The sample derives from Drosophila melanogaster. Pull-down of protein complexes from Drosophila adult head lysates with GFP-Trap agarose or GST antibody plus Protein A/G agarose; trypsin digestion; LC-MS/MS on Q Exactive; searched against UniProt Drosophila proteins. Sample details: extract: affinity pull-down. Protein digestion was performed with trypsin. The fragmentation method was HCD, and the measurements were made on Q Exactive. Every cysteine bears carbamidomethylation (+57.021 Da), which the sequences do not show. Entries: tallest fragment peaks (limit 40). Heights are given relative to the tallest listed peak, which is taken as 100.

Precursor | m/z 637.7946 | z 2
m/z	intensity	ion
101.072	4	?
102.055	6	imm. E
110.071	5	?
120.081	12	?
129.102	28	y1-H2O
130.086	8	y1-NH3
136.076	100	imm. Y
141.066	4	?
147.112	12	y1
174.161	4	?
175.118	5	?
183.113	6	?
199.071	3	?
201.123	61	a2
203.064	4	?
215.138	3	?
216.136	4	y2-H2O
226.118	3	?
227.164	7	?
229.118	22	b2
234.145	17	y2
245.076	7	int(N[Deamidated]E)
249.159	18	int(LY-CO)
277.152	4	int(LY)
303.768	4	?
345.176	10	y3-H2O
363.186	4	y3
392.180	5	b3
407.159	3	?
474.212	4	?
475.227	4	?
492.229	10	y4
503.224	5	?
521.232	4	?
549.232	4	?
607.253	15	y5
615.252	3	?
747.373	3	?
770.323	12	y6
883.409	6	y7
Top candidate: DLYLYN[Deamidated]EESK
Estimated probability: 0.99
Molecular formula: C57H83N11O22; Precursor mass error: +2.5 ppm; Backbone bonds with an ion: 8 of 9; Neutral mass: 1273.575 Da